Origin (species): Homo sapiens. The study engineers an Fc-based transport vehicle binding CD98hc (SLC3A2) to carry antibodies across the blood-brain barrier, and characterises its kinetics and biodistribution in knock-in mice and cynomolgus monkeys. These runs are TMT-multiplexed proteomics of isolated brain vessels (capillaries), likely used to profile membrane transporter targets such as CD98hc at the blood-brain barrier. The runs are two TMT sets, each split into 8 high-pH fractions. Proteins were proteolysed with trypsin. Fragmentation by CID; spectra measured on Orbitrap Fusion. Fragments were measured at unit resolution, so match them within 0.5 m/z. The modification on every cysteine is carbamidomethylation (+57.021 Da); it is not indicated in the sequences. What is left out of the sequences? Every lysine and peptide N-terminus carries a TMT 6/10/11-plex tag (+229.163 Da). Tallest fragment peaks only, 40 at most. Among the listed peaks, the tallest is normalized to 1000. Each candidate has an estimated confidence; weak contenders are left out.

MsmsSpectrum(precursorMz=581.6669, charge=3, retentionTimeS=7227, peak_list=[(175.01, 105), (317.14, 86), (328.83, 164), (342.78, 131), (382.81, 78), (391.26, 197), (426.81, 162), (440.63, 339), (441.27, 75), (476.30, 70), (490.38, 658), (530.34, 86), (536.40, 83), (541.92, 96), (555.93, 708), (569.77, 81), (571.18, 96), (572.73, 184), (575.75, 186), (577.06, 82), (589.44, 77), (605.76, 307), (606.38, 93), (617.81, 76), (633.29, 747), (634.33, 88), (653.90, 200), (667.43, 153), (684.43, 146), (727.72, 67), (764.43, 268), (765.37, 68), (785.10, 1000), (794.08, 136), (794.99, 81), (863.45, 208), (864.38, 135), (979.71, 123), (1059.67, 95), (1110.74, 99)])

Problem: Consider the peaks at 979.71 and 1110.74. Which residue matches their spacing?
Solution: The separation is 131.03, consistent with methionine (M) at residue mass 131.04.

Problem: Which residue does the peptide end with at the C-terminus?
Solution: Arginine, R.

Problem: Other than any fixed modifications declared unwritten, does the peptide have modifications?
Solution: No, there is none to report.

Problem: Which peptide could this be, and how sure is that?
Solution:
1. RQGLPVVMPVFDR: near certain

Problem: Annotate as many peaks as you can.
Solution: y1 = 175.01; y5++ = 317.14; b4++ = 342.78; y6++ = 382.81; b5++ = 391.26; b6++ = 440.63; b7++ = 490.38; y9++ = 530.34; y4 = 536.40; b8++ = 555.93; b3 = 571.18; precursor-H2O+++ = 575.75; y11-H2O++ = 606.38; y5 = 633.29; y5 13C = 634.33; b10++ = 653.90; b4-NH3 = 667.43; b4 = 684.43; b11++ = 727.72; y6 or b5-NH3 = 764.43; b12++ = 785.10; y7 = 863.45; y7 13C = 864.38; b7 = 979.71; y9 = 1059.67; b8 = 1110.74

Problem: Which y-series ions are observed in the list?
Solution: y1, y4, y5, y6, y7 and y9.